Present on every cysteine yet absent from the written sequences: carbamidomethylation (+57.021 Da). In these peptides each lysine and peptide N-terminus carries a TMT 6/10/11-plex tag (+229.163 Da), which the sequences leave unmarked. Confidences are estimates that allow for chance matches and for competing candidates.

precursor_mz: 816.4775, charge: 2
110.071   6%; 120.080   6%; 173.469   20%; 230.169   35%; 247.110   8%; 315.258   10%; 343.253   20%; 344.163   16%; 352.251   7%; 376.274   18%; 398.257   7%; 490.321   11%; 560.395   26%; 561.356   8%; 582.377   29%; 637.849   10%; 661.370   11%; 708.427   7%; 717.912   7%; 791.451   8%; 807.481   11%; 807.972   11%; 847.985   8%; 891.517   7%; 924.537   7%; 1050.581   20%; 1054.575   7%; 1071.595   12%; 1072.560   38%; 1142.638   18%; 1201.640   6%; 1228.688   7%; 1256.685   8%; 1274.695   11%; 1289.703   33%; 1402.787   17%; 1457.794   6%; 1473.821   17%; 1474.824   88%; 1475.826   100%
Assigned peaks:
- y1, 376.274
- y3, 560.395
- y6, 924.537
- y7, 1071.595
- y8, 1142.638
- y9, 1289.703
- b1, 343.253
- b2, 490.321
- b3, 561.356
- b4, 708.427
- b7, 1072.560
- b9, 1256.685
- y7-NH3, 1054.575
- a1, 315.258
- a9, 1228.688
- precursor-NH3++, 807.972
- imm. F, 120.080
- tag ion, 230.169
Sequence: LFAFVQDALK, carrying a sodium ion in place of a proton (+21.982 Da) at an undetermined site (prob. 90%)
From protein: coproporphyrinogen oxidase (CTHT_0005000, G0RY10)
Position in protein: 234-243

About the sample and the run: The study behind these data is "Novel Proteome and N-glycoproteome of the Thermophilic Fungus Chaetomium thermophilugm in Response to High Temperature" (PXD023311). The sample analysed here came from Thermochaetoides thermophila. Recorded for this sample: strain: CGMCC 3.17990; material: mycelium; medium: CCM medium; time: 3 days growth; temperature: 30, 50 and 55 °C mixed in one TMT set; fraction: 7. Protease: trypsin. Which instrument and fragmentation? Q Exactive Plus and HCD.